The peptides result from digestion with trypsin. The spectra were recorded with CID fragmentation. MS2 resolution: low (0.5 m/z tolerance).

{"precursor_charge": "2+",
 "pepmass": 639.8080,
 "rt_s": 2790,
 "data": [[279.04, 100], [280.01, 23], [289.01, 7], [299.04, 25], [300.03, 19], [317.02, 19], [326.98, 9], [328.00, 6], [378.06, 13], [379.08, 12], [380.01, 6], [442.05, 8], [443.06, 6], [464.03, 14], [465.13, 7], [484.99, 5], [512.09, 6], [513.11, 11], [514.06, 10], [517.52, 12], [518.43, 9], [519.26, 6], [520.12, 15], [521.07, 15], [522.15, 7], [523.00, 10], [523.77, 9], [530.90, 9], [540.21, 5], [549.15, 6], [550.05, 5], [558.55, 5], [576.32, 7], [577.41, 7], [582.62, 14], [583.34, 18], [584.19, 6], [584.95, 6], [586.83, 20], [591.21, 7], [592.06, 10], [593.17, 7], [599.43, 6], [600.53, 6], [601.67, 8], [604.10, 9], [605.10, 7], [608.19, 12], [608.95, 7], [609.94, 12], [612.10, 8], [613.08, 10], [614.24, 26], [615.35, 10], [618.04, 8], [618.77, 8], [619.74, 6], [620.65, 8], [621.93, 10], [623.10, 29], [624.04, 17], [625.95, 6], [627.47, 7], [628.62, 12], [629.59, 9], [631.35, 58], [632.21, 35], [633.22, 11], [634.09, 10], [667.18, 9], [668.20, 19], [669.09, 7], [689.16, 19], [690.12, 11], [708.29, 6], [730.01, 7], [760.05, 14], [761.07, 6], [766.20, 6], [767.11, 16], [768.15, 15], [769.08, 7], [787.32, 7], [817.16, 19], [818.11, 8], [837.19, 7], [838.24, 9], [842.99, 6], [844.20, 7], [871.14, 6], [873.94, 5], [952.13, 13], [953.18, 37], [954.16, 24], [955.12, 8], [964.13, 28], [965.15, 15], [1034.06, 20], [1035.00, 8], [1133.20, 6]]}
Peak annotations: 520.12 = y4+, 667.18 = y5+ +M[Oxidation], 326.98 = b2+ +YY, 442.05 = b3+ +D, 513.11 = b4+ +A, 612.10 = b5+ +V, 299.04 = a2+
ID: YYDAVM[Oxidation]PYLK
Chance of being right: 90%
Mods: oxidation on M6; Elemental formula: C61H87N11O17S; Theoretical neutral mass: 1277.6002 Da; Mass error: +1.0 ppm; Intensity explained: 7%; Cleavages seen: 5 of 9; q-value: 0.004